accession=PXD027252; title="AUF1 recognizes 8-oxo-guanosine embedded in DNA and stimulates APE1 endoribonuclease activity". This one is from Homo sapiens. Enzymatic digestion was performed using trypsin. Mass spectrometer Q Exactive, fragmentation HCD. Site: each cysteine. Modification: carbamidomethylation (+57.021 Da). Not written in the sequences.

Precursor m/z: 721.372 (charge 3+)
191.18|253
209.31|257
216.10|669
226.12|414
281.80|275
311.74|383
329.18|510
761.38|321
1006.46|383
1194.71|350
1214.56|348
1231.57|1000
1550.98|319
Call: TNLIVNYLPQNMTQDELR
Reliability: very likely, 90%
Modifications: none; Molecular formula: C93H152N26O31S; Calculated mass: 2161.0838 Da; Bonds covered: 5 of 17; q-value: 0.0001; From protein: ELAV-like protein 1 (ELAVL1, Q15717); Protein positions: 20-37; Protein's organism: Homo sapiens
Interpreted peaks: 1231.57: y10, 216.10: b2, 329.18: b3, 226.12: PQ internal, 1006.46: y8, 761.38: y6